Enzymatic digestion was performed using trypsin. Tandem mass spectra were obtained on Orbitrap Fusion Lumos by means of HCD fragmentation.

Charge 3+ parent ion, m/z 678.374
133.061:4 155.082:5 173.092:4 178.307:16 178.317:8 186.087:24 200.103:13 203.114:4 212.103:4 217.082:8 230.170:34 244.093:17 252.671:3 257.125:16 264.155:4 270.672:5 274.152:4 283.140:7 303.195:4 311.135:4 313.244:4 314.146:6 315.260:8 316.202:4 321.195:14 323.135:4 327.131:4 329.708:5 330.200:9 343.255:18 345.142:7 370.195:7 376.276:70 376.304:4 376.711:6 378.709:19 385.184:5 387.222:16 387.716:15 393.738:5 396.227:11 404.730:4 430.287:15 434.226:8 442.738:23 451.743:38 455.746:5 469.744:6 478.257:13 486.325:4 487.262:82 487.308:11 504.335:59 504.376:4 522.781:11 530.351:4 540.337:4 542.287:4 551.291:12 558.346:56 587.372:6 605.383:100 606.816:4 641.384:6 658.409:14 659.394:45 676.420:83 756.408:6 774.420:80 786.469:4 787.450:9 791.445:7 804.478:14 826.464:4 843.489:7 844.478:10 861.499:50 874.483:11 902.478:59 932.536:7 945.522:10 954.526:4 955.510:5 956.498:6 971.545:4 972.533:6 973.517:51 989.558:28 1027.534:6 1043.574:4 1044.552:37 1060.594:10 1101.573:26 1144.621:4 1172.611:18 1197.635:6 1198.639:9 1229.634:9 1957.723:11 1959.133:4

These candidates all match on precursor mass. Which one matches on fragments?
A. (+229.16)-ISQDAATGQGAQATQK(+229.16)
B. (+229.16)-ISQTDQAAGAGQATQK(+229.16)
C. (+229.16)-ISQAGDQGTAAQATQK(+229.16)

B ((+229.16)-ISQTDQAAGAGQATQK(+229.16)). Per candidate, the matched b and y ions number 15 for A, 22 for B and 11 for C.

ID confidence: 99%
Annotated peaks: y1 at 376.276, y2 at 504.335, y2(2+) at 252.671, y3 at 605.383, y3(2+) at 303.195, y4 at 676.420, y5 at 804.478, y6 at 861.499, y7 at 932.536, y8 at 989.558, y9 at 1060.594, b1 at 343.255, b2 at 430.287, b3 at 558.346, b4 at 659.394, b5 at 774.420, b6 at 902.478, b7 at 973.517, b8 at 1044.552, b9 at 1101.573, b10 at 1172.611, b11 at 1229.634, y2-H2O at 486.325, y2-NH3 at 487.308, y3-H2O at 587.372, y4-H2O at 658.409, y4-H2O(2+) at 329.708, y4-NH3(2+) at 330.200, y5-H2O at 786.469, y5-NH3 at 787.450, y5-H2O(2+) at 393.738, y6-H2O at 843.489, y6-NH3 at 844.478, y8-H2O at 971.545, y8-NH3 at 972.533, y9-NH3 at 1043.574, b3-H2O at 540.337, b4-H2O at 641.384, b5-H2O at 756.408, b7-H2O at 955.510, b7-NH3 at 956.498, b8-NH3 at 1027.534, a1 at 315.260, a3 at 530.351, a6 at 874.483, a7 at 945.522, a10 at 1144.621, internal-AT-H2O at 155.082, internal-AT at 173.092, internal-GQ at 186.087, internal-QA at 200.103, internal-TD at 217.082, internal-DQ at 244.093, internal-AGQ at 257.125, internal-GAGQ at 314.146, internal-QTD-H2O at 327.131, internal-QTD at 345.142, intact tag at 230.170